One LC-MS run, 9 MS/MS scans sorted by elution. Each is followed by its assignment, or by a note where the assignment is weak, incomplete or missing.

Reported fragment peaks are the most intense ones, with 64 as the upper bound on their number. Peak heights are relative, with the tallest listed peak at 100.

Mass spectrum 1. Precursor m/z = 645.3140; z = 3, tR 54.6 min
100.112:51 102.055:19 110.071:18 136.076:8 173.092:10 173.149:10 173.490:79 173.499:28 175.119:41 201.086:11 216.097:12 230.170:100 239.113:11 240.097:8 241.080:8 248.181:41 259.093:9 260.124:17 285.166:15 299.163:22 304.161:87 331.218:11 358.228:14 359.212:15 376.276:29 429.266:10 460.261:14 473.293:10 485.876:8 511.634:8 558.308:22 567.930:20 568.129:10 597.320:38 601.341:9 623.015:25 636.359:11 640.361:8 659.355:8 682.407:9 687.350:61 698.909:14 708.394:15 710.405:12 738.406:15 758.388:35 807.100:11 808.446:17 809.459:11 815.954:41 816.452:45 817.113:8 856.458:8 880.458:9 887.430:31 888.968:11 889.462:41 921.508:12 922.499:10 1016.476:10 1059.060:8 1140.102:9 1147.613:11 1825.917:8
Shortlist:
* (tmt)-QAEEAEEQAN(deam)TQLSR [55%]
* (tmt)-QAEEAEEQANTQ(deam)LSR [20%]
* (tmt)-QAEEAEEQ(deam)ANTQLSR [15%]
Annotated peaks for the first candidate:
100.112 51 ?
102.055 19 imm. E
110.071 18 ?
136.076 8 ?
173.092 10 ?
173.149 10 ?
173.490 79 ?
173.499 28 ?
175.119 41 y1
201.086 11 ?
216.097 12 ?
230.170 100 whole tag
239.113 11 ?
240.097 8 ?
241.080 8 ?
248.181 41 ?
259.093 9 ?
260.124 17 ?
285.166 15 ?
299.163 22 ?
304.161 87 ?
331.218 11 ?
358.228 14 b1
359.212 15 ?
376.276 29 ?
429.266 10 b2
460.261 14 ?
473.293 10 ?
485.876 8 ?
511.634 8 ?
558.308 22 b3
567.930 20 ?
568.129 10 ?
597.320 38 ?
601.341 9 ?
623.015 25 ?
636.359 11 ?
640.361 8 ?
659.355 8 a4
682.407 9 ?
687.350 61 b4
698.909 14 ?
708.394 15 ?
710.405 12 ?
738.406 15 ?
758.388 35 b5
807.100 11 ?
808.446 17 ?
809.459 11 ?
815.954 41 ?
816.452 45 ?
817.113 8 ?
856.458 8 ?
880.458 9 ?
887.430 31 b6
888.968 11 ?
889.462 41 ?
921.508 12 ?
922.499 10 ?
1016.476 10 b7
1059.060 8 ?
1140.102 9 ?
1147.613 11 ?
1825.917 8 ?

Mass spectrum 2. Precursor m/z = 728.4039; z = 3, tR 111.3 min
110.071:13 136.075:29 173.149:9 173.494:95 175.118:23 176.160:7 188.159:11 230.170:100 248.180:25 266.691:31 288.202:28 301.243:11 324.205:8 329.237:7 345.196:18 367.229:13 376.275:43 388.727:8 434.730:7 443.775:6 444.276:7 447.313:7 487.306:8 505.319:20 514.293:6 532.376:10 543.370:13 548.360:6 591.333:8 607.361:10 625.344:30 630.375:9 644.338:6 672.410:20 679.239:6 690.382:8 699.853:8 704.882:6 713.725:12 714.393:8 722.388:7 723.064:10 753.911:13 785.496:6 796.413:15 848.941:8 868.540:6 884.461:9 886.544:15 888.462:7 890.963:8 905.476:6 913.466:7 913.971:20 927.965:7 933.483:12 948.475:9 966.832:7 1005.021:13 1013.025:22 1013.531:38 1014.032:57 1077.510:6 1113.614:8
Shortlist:
* (tmt)-IK(lac)ELTYQTEEDRK(tmt) [75%]
* something else [25%]
Annotated peaks:
110.071 13 ?
136.075 29 imm. Y
173.149 9 ?
173.494 95 ?
175.118 23 ?
176.160 7 ?
188.159 11 ?
230.170 100 whole tag
248.180 25 ?
266.691 31 y2²⁺
288.202 28 ?
301.243 11 ?
324.205 8 y3²⁺
329.237 7 ?
345.196 18 ?
367.229 13 ?
376.275 43 y1
388.727 8 y4²⁺
434.730 7 ?
443.775 6 b5²⁺
444.276 7 ?
447.313 7 ?
487.306 8 ?
505.319 20 ?
514.293 6 ?
532.376 10 y2
543.370 13 b2
548.360 6 ?
591.333 8 ?
607.361 10 ?
625.344 30 ?
630.375 9 y3-NH3
644.338 6 ?
672.410 20 b3
679.239 6 ?
690.382 8 ?
699.853 8 y9²⁺
704.882 6 ?
713.725 12 ?
714.393 8 ?
722.388 7 ?
723.064 10 ?
753.911 13 ?
785.496 6 b4
796.413 15 ?
848.941 8 ?
868.540 6 b5-H2O
884.461 9 ?
886.544 15 b5
888.462 7 y5-NH3
890.963 8 ?
905.476 6 ?
913.466 7 ?
913.971 20 ?
927.965 7 ?
933.483 12 ?
948.475 9 ?
966.832 7 ?
1005.021 13 ?
1013.025 22 ?
1013.531 38 ?
1014.032 57 ?
1077.510 6 ?
1113.614 8 ?

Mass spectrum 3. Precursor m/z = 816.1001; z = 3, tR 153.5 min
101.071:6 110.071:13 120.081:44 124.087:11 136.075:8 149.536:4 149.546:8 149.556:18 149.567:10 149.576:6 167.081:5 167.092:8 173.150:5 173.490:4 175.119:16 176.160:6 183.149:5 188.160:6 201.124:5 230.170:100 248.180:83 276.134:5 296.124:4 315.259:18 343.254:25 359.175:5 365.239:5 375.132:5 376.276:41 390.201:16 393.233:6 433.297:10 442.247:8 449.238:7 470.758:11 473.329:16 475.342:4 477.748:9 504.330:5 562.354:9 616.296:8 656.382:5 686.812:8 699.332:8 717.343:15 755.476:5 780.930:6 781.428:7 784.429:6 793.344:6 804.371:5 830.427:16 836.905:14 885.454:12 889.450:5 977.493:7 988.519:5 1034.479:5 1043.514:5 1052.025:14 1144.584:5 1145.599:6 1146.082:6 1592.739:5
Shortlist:
* (tmt)-IPSEGGDLQSNLVFEEIGRR isolated at M+1 [60%]
* something else [40%]
Annotated peaks:
101.071 6 imm. Q
110.071 13 ?
120.081 44 imm. F
124.087 11 ?
136.075 8 ?
149.536 4 ?
149.546 8 ?
149.556 18 ?
149.567 10 ?
149.576 6 ?
167.081 5 ?
167.092 8 ?
173.150 5 ?
173.490 4 ?
175.119 16 y1
176.160 6 ?
183.149 5 ?
188.160 6 ?
201.124 5 ?
230.170 100 whole tag
248.180 83 ?
276.134 5 ?
296.124 4 ?
315.259 18 a1
343.254 25 b1
359.175 5 ?
365.239 5 ?
375.132 5 ?
376.276 41 ?
390.201 16 ?
393.233 6 ?
433.297 10 ?
442.247 8 ?
449.238 7 ?
470.758 11 ?
473.329 16 ?
475.342 4 ?
477.748 9 ?
504.330 5 ?
562.354 9 ?
616.296 8 ?
656.382 5 b4
686.812 8 ?
699.332 8 ?
717.343 15 ?
755.476 5 ?
780.930 6 y13²⁺
781.428 7 y13²⁺ isotope
784.429 6 ?
793.344 6 ?
804.371 5 ?
830.427 16 ?
836.905 14 ?
885.454 12 b7
889.450 5 y7-NH3
977.493 7 ?
988.519 5 y8-NH3
1034.479 5 ?
1043.514 5 y19-NH3²⁺
1052.025 14 y19²⁺
1144.584 5 ?
1145.599 6 ?
1146.082 6 ?
1592.739 5 ?

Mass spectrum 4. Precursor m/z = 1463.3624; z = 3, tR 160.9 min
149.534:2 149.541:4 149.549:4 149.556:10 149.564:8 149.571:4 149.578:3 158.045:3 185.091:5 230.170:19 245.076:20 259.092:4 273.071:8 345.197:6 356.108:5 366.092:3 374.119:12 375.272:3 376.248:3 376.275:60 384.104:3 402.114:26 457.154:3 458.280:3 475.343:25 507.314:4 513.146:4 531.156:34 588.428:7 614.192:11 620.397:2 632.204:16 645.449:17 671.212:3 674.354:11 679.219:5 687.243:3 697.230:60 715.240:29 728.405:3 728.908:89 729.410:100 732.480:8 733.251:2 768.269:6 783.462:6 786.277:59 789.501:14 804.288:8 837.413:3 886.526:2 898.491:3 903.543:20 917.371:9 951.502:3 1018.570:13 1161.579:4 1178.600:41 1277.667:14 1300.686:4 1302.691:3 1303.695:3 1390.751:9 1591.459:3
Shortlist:
* (tmt)-LLTHPC(cam)TSADC(cam)TK(tmt)MC(cam)DDEETTALVC(cam)DNGSGLVK(tmt) isolated at M+2 [90%]
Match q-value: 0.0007
Organism: Sus scrofa
Annotated peaks:
149.534 2 ?
149.541 4 ?
149.549 4 ?
149.556 10 ?
149.564 8 ?
149.571 4 ?
149.578 3 ?
158.045 3 ?
185.091 5 ?
230.170 19 whole tag
245.076 20 ?
259.092 4 ?
273.071 8 ?
345.197 6 ?
356.108 5 DEE-H2O internal
366.092 3 ?
374.119 12 DEE internal
375.272 3 ?
376.248 3 ?
376.275 60 y1
384.104 3 ?
402.114 26 ?
457.154 3 ?
458.280 3 ?
475.343 25 y2
507.314 4 ?
513.146 4 ?
531.156 34 ?
588.428 7 y3
614.192 11 ?
620.397 2 ?
632.204 16 ?
645.449 17 y4
671.212 3 ?
674.354 11 ?
679.219 5 ?
687.243 3 ?
697.230 60 ?
715.240 29 ?
728.405 3 ?
728.908 89 ?
729.410 100 ?
732.480 8 y5
733.251 2 ?
768.269 6 ?
783.462 6 ?
786.277 59 ?
789.501 14 y6
804.288 8 ?
837.413 3 ?
886.526 2 ?
898.491 3 ?
903.543 20 y7
917.371 9 ?
951.502 3 ?
1018.570 13 y8
1161.579 4 y9-NH3
1178.600 41 y9
1277.667 14 y10
1300.686 4 ?
1302.691 3 ?
1303.695 3 ?
1390.751 9 y11
1591.459 3 ?

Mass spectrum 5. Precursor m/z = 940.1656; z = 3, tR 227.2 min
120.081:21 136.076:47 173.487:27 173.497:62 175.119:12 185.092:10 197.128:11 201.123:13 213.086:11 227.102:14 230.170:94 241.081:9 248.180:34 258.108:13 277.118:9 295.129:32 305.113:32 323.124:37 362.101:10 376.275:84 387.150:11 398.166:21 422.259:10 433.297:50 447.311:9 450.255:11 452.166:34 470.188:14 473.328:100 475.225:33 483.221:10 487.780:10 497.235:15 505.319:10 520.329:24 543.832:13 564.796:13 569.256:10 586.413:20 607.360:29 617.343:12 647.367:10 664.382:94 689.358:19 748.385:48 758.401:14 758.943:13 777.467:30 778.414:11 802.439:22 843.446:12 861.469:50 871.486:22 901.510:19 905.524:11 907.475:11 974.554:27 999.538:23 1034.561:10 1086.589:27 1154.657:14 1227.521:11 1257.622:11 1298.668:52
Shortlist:
* (tmt)-ASATGMIIMDDVEVPEENVLPK(tmt) isolated at M+2 [90%]
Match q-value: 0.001
Annotated peaks:
120.081 21 ?
136.076 47 ?
173.487 27 ?
173.497 62 ?
175.119 12 ?
185.092 10 ?
197.128 11 ?
201.123 13 ?
213.086 11 ?
227.102 14 ?
230.170 94 whole tag
241.081 9 ?
248.180 34 ?
258.108 13 ?
277.118 9 ?
295.129 32 ?
305.113 32 ?
323.124 37 ?
362.101 10 MDD internal
376.275 84 y1
387.150 11 ?
398.166 21 ?
422.259 10 ?
433.297 50 ?
447.311 9 ?
450.255 11 ?
452.166 34 ?
470.188 14 PEEN internal
473.328 100 y2
475.225 33 ?
483.221 10 ?
487.780 10 ?
497.235 15 ?
505.319 10 ?
520.329 24 ?
543.832 13 ?
564.796 13 ?
569.256 10 PEENV internal
586.413 20 y3
607.360 29 ?
617.343 12 b5
647.367 10 ?
664.382 94 ?
689.358 19 ?
748.385 48 b6
758.401 14 ?
758.943 13 ?
777.467 30 ?
778.414 11 ?
802.439 22 ?
843.446 12 ?
861.469 50 b7
871.486 22 ?
901.510 19 ?
905.524 11 ?
907.475 11 ?
974.554 27 b8
999.538 23 ?
1034.561 10 ?
1086.589 27 ?
1154.657 14 y8
1227.521 11 ?
1257.622 11 ?
1298.668 52 ?

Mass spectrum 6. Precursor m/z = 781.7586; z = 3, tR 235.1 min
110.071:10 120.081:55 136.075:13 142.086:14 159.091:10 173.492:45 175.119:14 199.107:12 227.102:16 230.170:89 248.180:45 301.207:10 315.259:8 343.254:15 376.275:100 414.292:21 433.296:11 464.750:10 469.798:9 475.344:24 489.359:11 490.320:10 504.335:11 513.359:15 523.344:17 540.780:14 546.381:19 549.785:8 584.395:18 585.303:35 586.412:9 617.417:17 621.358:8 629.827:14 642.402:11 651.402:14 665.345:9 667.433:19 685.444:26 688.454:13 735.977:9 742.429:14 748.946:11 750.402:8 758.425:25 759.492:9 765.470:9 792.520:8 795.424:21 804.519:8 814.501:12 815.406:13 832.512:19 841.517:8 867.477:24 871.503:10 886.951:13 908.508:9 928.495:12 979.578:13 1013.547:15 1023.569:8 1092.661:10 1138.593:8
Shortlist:
* (tmt)-IAVATFFPEN(deam)GVSEFQK(tmt) [90%]
Annotated peaks:
110.071 10 ?
120.081 55 imm. F
136.075 13 ?
142.086 14 ?
159.091 10 ?
173.492 45 ?
175.119 14 ?
199.107 12 ?
227.102 16 ?
230.170 89 whole tag
248.180 45 ?
301.207 10 ?
315.259 8 a1
343.254 15 b1
376.275 100 y1
414.292 21 b2
433.296 11 ?
464.750 10 ?
469.798 9 ?
475.344 24 ?
489.359 11 ?
490.320 10 ?
504.335 11 y2
513.359 15 b3
523.344 17 ?
540.780 14 ?
546.381 19 ?
549.785 8 ?
584.395 18 b4
585.303 35 ?
586.412 9 ?
617.417 17 ?
621.358 8 ?
629.827 14 ?
642.402 11 ?
651.402 14 y3
665.345 9 ?
667.433 19 b5-H2O
685.444 26 b5
688.454 13 ?
735.977 9 ?
742.429 14 ?
748.946 11 ?
750.402 8 ?
758.425 25 ?
759.492 9 ?
765.470 9 ?
792.520 8 ?
795.424 21 ?
804.519 8 a6
814.501 12 b6-H2O
815.406 13 ?
832.512 19 b6
841.517 8 ?
867.477 24 y5
871.503 10 ?
886.951 13 ?
908.508 9 ?
928.495 12 ?
979.578 13 b7
1013.547 15 ?
1023.569 8 y7
1092.661 10 ?
1138.593 8 y8

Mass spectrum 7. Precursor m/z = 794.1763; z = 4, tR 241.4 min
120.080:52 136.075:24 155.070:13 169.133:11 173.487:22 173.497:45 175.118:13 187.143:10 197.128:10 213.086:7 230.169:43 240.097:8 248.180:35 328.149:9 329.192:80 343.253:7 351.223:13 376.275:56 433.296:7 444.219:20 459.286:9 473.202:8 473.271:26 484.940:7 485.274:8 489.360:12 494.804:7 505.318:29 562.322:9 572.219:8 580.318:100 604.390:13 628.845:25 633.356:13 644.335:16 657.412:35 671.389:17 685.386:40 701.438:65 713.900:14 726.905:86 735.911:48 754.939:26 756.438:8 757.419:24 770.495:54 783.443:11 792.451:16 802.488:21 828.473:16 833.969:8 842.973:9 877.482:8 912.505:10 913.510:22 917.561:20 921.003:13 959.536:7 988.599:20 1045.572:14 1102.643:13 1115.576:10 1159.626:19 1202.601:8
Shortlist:
* (tmt)-YRIPADVDPLTITSSLSSDGVLTVN(deam)GPR [99%]
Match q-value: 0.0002
Annotated peaks:
120.080 52 ?
136.075 24 imm. Y
155.070 13 ?
169.133 11 ?
173.487 22 ?
173.497 45 ?
175.118 13 y1
187.143 10 ?
197.128 10 ?
213.086 7 DP internal
230.169 43 whole tag
240.097 8 ?
248.180 35 ?
328.149 9 ?
329.192 80 y3
343.253 7 ?
351.223 13 ?
376.275 56 ?
433.296 7 ?
444.219 20 y4
459.286 9 ?
473.202 8 ?
473.271 26 b6²⁺
484.940 7 ?
485.274 8 ?
489.360 12 ?
494.804 7 ?
505.318 29 ?
562.322 9 ?
572.219 8 ?
580.318 100 b8²⁺
604.390 13 ?
628.845 25 b9²⁺
633.356 13 ?
644.335 16 y6
657.412 35 ?
671.389 17 ?
685.386 40 b10²⁺
701.438 65 ?
713.900 14 ?
726.905 86 b11-H2O²⁺
735.911 48 b11²⁺
754.939 26 ?
756.438 8 ?
757.419 24 y7
770.495 54 ?
783.443 11 b12-H2O²⁺
792.451 16 b12²⁺
802.488 21 ?
828.473 16 ?
833.969 8 b13-H2O²⁺
842.973 9 b13²⁺
877.482 8 b14-H2O²⁺
912.505 10 ?
913.510 22 y9
917.561 20 ?
921.003 13 b15-H2O²⁺
959.536 7 ?
988.599 20 ?
1045.572 14 ?
1102.643 13 ?
1115.576 10 y11
1159.626 19 b8
1202.601 8 y12

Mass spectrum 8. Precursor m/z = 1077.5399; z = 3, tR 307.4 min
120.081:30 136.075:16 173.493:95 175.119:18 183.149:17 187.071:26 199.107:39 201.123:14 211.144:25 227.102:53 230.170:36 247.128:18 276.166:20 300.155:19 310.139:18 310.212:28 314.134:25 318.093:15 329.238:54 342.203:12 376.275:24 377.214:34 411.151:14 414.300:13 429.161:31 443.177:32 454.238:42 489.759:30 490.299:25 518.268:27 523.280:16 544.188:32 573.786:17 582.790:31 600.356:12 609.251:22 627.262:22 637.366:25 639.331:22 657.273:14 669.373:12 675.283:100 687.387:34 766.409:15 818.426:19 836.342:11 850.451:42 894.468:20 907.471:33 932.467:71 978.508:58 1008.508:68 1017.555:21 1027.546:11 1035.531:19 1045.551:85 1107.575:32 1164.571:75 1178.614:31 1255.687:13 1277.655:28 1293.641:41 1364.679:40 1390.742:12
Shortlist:
* (tmt)-GW(ox)ISENIPIVITTEPTEDTTIPESDDL [35%]
* something else [65%]
Annotated peaks:
120.081 30 ?
136.075 16 ?
173.493 95 ?
175.119 18 ?
183.149 17 ?
187.071 26 ?
199.107 39 ?
201.123 14 ?
211.144 25 ?
227.102 53 ?
230.170 36 whole tag
247.128 18 y2
276.166 20 ?
300.155 19 ?
310.139 18 ?
310.212 28 ?
314.134 25 ?
318.093 15 ?
329.238 54 ?
342.203 12 ?
376.275 24 ?
377.214 34 ?
411.151 14 ?
414.300 13 ?
429.161 31 ?
443.177 32 ?
454.238 42 ?
489.759 30 ?
490.299 25 ?
518.268 27 ?
523.280 16 ?
544.188 32 ?
573.786 17 ?
582.790 31 ?
600.356 12 ?
609.251 22 ?
627.262 22 ?
637.366 25 ?
639.331 22 ?
657.273 14 y6-H2O
669.373 12 ?
675.283 100 y6
687.387 34 ?
766.409 15 ?
818.426 19 b5
836.342 11 ?
850.451 42 ?
894.468 20 ?
907.471 33 ?
932.467 71 b6
978.508 58 ?
1008.508 68 ?
1017.555 21 a7
1027.546 11 b7-H2O
1035.531 19 ?
1045.551 85 b7
1107.575 32 ?
1164.571 75 ?
1178.614 31 ?
1255.687 13 b9
1277.655 28 ?
1293.641 41 ?
1364.679 40 ?
1390.742 12 ?

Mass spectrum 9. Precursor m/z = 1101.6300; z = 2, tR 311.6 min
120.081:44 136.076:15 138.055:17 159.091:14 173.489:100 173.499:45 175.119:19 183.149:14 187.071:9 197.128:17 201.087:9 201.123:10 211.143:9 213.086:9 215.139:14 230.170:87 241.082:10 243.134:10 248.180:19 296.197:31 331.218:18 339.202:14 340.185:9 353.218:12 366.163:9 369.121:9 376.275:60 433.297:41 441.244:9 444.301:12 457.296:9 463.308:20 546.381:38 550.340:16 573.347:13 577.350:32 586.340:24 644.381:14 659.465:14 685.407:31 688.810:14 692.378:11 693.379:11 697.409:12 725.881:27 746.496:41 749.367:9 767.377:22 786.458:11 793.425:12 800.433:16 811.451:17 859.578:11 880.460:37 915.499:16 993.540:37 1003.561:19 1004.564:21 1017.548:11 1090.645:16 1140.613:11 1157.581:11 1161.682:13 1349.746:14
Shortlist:
* ITVVGVGQVGMAC(cam)AISILGK(tmt) [99%]
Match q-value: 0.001
Annotated peaks:
120.081 44 ?
136.076 15 ?
138.055 17 ?
159.091 14 ?
173.489 100 ?
173.499 45 ?
175.119 19 ?
183.149 14 ?
187.071 9 ?
197.128 17 b2-H2O
201.087 9 ?
201.123 10 ?
211.143 9 ?
213.086 9 ?
215.139 14 b2
230.170 87 whole tag
241.082 10 ?
243.134 10 ?
248.180 19 ?
296.197 31 b3-H2O
331.218 18 ?
339.202 14 ?
340.185 9 ?
353.218 12 ?
366.163 9 ?
369.121 9 ?
376.275 60 y1
433.297 41 y2
441.244 9 ?
444.301 12 ?
457.296 9 ?
463.308 20 ?
546.381 38 y3
550.340 16 ?
573.347 13 ?
577.350 32 ?
586.340 24 ?
644.381 14 ?
659.465 14 y4
685.407 31 ?
688.810 14 ?
692.378 11 ?
693.379 11 ?
697.409 12 ?
725.881 27 ?
746.496 41 y5
749.367 9 ?
767.377 22 ?
786.458 11 ?
793.425 12 ?
800.433 16 ?
811.451 17 ?
859.578 11 y6
880.460 37 ?
915.499 16 ?
993.540 37 ?
1003.561 19 ?
1004.564 21 ?
1017.548 11 ?
1090.645 16 y8
1140.613 11 ?
1157.581 11 ?
1161.682 13 y9
1349.746 14 y11

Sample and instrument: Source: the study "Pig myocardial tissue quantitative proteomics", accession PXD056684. Species: Sus scrofa domesticus. Experimental condition: strain: Large White; material: myocardial tissue. Digest: trypsin. Which instrument and fragmentation? Orbitrap Fusion and HCD.